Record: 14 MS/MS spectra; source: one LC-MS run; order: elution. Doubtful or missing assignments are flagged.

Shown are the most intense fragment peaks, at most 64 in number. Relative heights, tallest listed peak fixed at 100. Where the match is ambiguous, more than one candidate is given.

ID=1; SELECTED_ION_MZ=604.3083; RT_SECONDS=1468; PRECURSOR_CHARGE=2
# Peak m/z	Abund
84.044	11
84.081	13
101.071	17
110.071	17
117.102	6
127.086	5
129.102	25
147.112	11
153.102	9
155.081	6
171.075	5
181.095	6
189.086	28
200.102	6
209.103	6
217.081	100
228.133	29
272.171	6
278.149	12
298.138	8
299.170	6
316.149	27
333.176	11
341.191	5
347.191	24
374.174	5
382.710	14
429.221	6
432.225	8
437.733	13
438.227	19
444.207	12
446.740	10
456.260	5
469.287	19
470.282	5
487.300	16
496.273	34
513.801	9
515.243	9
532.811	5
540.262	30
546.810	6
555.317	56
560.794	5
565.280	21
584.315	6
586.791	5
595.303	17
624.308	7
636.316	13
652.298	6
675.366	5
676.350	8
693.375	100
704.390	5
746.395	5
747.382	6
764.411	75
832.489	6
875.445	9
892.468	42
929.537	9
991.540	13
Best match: not identified

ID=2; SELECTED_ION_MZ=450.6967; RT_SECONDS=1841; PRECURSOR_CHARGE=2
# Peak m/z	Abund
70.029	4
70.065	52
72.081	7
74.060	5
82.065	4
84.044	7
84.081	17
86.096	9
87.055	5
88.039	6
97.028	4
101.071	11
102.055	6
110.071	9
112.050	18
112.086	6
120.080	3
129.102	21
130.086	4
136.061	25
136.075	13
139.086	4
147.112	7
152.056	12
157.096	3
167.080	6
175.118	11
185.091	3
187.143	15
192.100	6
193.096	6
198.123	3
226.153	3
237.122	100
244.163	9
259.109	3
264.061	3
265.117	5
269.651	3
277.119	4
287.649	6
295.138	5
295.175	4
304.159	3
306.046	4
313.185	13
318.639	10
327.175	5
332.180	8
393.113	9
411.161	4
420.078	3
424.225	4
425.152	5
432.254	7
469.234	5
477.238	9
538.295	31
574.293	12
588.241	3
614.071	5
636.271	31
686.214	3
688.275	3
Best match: TYPQS[+79.9663]PK [0.60]
What each peak is: 70.065: imm(P), 74.060: a1, 84.044: imm(Q-NH3), 84.081: imm(K-NH3), 101.071: imm(Q), 129.102: y1-H2O, 130.086: y1-NH3, 136.075: imm(Y), 147.112: y1, 226.153: y2-H2O, 237.122: a2, 244.163: y2, 265.117: b2, 269.651: y5-H3PO4(2+), 313.185: y3-H3PO4, 318.639: y5(2+), 393.113: PQS[+79.9663] internal, 411.161: y3, 538.295: y5-H3PO4, 636.271: y5

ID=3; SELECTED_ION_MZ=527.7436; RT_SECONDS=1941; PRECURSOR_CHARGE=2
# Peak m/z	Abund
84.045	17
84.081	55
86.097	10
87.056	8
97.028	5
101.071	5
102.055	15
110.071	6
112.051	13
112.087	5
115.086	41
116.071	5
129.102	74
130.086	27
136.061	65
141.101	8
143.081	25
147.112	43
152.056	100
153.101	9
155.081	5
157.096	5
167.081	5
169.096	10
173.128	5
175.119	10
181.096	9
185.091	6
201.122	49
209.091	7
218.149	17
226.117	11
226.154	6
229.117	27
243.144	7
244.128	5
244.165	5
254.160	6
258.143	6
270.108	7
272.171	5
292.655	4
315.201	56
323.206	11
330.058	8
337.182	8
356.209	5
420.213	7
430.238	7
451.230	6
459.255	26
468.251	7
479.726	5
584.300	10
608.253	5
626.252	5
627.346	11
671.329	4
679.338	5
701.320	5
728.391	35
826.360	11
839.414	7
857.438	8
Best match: VETVS[+79.9663]PSQK [0.95]
What each peak is: 84.045: imm(E-H2O), 84.081: imm(K-NH3), 101.071: imm(Q), 102.055: imm(E), 129.102: y1-H2O, 130.086: y1-NH3, 147.112: y1, 201.122: a2, 229.117: b2, 258.143: y2-NH3, 459.255: y4, 626.252: y5, 627.346: y6-H3PO4, 728.391: y7-H3PO4, 826.360: y7, 857.438: y8-H3PO4

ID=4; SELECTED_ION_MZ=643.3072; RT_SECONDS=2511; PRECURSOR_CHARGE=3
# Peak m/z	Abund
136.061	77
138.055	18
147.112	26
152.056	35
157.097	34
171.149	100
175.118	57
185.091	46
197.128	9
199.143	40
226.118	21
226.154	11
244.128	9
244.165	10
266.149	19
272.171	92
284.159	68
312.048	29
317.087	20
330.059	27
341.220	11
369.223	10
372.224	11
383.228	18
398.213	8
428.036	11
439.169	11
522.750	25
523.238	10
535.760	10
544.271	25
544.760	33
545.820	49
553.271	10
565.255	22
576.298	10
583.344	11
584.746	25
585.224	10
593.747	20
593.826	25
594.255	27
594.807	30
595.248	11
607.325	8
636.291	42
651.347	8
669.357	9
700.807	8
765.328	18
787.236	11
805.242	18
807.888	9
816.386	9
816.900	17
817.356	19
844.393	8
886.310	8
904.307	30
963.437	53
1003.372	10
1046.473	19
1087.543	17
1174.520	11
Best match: VVETVKQT[+79.9663]PTEASSSER [0.95]
What each peak is: 171.149: a2, 175.118: y1, 199.143: b2, 522.750: b9-H2O(2+), 565.255: y5, 636.291: y6, 700.807: y12(2+), 765.328: y7, 816.386: y15-H3PO4(2+), 963.437: y9, 1046.473: y10-H3PO4, 1174.520: y11-H3PO4

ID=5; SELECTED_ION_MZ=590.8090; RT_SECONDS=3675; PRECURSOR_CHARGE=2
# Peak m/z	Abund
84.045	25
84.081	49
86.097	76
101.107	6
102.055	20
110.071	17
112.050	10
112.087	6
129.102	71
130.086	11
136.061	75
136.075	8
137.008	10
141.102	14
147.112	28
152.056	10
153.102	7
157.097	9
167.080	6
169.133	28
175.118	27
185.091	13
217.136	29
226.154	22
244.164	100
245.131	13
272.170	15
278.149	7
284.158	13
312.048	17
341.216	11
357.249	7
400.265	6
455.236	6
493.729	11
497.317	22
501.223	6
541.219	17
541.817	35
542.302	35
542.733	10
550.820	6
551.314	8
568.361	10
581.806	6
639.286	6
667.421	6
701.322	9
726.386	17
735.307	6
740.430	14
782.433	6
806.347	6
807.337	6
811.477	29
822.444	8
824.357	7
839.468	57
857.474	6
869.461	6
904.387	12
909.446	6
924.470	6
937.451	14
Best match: RTQS[+79.9663]LSALPK [0.60]; RT[+79.9663]QSLSALPK [0.15]
The doubt is over which residue is modified.
What each peak is (best match): 84.045: imm(Q-NH3), 84.081: imm(K-NH3), 86.097: imm(L/I), 101.107: imm(K), 112.087: imm(R-NH3), 129.102: y1-H2O, 130.086: y1-NH3, 147.112: y1, 226.154: y2-H2O, 244.164: y2, 357.249: y3, 455.236: b4-H3PO4, 541.817: prec-H3PO4(2+), 581.806: prec-H2O(2+), 726.386: b7-H3PO4, 735.307: b6-H2O, 806.347: b7-H2O, 807.337: b7-NH3, 824.357: b7, 839.468: b8-H3PO4, 909.446: a8, 937.451: b8

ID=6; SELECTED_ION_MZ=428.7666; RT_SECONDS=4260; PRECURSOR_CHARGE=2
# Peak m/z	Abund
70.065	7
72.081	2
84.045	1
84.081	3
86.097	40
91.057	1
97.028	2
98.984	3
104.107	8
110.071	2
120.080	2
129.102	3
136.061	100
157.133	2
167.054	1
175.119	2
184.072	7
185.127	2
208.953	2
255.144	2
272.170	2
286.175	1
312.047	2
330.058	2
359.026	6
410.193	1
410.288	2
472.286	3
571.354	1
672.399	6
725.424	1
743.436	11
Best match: LSLALSPR [0.60]
What each peak is: 70.065: imm(P), 86.097: imm(L/I), 175.119: y1, 255.144: y2-NH3, 272.170: y2, 472.286: y4, 725.424: y7-H2O, 743.436: y7

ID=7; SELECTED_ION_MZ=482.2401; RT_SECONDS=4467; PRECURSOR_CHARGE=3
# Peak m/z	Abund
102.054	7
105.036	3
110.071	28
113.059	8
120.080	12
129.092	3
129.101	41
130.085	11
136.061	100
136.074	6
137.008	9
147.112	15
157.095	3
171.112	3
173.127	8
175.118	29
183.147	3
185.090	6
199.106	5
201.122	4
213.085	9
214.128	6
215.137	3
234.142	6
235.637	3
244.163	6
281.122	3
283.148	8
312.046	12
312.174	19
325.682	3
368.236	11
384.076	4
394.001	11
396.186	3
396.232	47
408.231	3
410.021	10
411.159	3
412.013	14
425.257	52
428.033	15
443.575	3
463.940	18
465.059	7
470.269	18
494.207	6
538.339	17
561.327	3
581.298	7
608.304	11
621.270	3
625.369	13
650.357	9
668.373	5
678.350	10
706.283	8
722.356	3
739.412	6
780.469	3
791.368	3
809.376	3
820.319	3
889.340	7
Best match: RGS[+79.9663]LPDNSILHR [0.99]
What each peak is: 110.071: imm(H), 175.118: y1, 214.128: b2, 283.148: b3-H3PO4, 312.174: y2, 396.232: b4-H3PO4, 408.231: y3-NH3, 425.257: y3, 494.207: b4, 538.339: y4, 608.304: b6-H3PO4, 625.369: y5, 706.283: b6, 722.356: b7-H3PO4, 739.412: y6, 809.376: b8-H3PO4, 820.319: b7, 889.340: b8-H2O

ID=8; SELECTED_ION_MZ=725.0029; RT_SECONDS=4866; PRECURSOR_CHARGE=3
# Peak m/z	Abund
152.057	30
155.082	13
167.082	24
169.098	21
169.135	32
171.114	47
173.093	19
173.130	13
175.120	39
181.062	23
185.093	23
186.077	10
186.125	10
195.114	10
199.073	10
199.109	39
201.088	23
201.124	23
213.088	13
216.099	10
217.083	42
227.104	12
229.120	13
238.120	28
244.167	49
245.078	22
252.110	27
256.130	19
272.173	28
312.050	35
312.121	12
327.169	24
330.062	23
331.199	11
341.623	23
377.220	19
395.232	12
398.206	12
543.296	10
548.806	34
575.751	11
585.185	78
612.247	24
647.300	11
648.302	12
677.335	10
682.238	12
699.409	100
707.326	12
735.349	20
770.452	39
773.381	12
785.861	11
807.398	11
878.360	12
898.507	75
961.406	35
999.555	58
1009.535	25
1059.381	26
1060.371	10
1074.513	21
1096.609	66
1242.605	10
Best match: NHS[+79.9663]PS[+79.9663]PPVTPTGAAPSLASPK [0.90]
What each peak is: 238.120: PTG-H2O internal, 244.167: y2, 252.110: b2, 256.130: PTG internal, 327.169: PTGA internal, 331.199: y3, 341.623: b6-H3PO4(2+), 395.232: PPVT internal, 398.206: PTGAA internal, 548.806: y12(2+), 585.185: b5-H3PO4, 682.238: b6-H3PO4, 699.409: y7, 770.452: y8, 878.360: b8-H3PO4, 898.507: y10, 999.555: y11, 1059.381: b9-H2O, 1060.371: b9-NH3, 1096.609: y12

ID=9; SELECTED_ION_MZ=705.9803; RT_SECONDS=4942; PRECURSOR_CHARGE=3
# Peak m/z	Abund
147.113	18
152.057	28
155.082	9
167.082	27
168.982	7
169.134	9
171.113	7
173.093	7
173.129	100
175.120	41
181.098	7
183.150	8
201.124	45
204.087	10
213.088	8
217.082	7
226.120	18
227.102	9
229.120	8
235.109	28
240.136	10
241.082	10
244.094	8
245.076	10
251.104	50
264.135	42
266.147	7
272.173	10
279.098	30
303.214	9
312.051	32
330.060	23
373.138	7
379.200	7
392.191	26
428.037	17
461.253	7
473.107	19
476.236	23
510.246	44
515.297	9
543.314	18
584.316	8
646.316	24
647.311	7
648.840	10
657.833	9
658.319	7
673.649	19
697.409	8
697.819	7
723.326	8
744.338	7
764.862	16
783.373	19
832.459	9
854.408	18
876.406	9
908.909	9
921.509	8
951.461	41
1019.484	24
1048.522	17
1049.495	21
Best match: no confident match

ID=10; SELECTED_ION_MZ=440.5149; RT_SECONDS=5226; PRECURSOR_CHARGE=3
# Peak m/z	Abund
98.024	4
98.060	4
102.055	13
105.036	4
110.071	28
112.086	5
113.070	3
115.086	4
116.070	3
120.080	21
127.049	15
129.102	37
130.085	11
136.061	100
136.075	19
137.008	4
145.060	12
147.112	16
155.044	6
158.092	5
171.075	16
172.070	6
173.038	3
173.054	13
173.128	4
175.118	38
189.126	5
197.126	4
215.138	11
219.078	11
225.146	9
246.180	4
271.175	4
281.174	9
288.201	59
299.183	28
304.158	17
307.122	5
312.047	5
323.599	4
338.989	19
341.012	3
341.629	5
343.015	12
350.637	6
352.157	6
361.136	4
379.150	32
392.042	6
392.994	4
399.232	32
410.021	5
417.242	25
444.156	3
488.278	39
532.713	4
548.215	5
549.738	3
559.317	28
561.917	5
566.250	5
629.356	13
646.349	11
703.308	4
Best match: not identified

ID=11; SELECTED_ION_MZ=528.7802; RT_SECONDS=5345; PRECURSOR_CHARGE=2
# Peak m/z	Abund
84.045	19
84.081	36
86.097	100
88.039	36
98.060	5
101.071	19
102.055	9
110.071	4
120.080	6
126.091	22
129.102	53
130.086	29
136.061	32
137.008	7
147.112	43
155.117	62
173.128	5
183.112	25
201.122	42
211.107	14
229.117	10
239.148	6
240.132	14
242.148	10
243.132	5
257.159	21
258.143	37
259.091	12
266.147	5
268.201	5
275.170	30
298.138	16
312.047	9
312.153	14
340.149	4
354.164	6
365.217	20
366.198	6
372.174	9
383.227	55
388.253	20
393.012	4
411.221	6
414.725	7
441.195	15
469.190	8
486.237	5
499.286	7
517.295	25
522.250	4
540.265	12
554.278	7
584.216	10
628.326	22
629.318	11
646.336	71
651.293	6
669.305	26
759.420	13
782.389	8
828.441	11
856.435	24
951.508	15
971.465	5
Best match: unknown

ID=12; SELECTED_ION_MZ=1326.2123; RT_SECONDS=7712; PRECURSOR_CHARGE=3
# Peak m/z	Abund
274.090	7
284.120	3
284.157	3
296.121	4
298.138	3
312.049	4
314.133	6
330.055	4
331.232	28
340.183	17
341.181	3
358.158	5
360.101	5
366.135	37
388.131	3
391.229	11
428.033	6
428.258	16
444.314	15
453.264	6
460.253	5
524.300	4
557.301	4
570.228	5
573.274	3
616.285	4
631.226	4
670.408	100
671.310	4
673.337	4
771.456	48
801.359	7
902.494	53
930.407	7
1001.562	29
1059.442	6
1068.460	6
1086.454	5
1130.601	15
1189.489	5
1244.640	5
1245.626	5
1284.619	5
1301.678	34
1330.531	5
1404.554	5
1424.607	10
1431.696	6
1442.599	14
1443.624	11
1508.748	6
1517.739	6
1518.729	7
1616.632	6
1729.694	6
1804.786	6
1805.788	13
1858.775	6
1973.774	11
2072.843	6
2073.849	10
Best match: none found

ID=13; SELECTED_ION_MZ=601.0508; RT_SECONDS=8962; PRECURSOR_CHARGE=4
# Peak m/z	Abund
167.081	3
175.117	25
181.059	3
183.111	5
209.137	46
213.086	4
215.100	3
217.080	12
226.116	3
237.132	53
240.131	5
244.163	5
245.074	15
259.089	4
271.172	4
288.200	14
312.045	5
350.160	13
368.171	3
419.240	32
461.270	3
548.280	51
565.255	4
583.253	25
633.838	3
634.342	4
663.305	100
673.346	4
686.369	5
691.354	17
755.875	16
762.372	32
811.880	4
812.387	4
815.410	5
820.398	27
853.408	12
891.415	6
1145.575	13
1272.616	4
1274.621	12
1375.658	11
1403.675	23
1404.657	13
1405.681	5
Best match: unidentified

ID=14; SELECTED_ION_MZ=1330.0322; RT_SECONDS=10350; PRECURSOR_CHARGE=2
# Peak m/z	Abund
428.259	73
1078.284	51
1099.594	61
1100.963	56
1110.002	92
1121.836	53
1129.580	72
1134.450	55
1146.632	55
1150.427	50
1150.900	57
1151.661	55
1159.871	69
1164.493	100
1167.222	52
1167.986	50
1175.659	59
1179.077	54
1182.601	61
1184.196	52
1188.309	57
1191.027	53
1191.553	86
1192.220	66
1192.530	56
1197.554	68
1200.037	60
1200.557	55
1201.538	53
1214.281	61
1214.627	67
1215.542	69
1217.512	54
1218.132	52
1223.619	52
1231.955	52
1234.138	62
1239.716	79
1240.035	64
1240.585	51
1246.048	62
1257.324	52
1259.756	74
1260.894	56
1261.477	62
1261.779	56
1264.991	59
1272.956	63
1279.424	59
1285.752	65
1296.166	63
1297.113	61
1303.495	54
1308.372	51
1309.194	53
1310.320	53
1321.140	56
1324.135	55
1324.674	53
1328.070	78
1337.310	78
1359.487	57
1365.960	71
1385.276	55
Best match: M[+15.9949]AT[+79.9663]KC[+57.0215]GNC[+57.0215]GPGYS[+79.9663]TPLEAMKGPR [0.40]; M[+15.9949]ATKC[+57.0215]GNC[+57.0215]GPGY[+79.9663]S[+79.9663]TPLEAMKGPR [0.10]
The doubt is over which residue is modified.
What each peak is (best match): 1099.594: y10

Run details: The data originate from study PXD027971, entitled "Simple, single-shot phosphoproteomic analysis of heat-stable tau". The study's record names Macaca mulatta and Rattus norvegicus. Cleaved with trypsin. Analysis was carried out on Q Exactive.